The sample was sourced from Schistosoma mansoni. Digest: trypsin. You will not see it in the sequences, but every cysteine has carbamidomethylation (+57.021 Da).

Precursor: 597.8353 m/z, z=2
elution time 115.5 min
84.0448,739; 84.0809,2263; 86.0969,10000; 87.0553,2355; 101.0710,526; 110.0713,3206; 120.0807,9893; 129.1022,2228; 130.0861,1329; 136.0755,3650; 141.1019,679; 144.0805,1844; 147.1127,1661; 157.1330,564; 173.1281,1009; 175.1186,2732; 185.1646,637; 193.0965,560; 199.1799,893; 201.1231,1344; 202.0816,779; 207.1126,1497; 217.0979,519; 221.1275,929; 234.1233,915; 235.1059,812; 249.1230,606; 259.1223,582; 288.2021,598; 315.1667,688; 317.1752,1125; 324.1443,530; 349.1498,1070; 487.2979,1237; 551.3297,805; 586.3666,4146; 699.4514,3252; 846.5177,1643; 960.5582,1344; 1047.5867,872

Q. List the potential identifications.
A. FSNFIVQAIR
P(correct): 99%
Competing matches: n/a

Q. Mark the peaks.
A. imm Q-NH3 at 84.0448; imm L/I at 86.0969; imm N at 87.0553; imm Q at 101.0710; imm F at 120.0807; y1 at 175.1186; internal-SN at 202.0816; a2 at 207.1126; b2-H2O at 217.0979; b2 at 235.1059; y2 at 288.2021; b3 at 349.1498; y4 at 487.2979; y5 at 586.3666; y6 at 699.4514; y7 at 846.5177; y8 at 960.5582; y9 at 1047.5867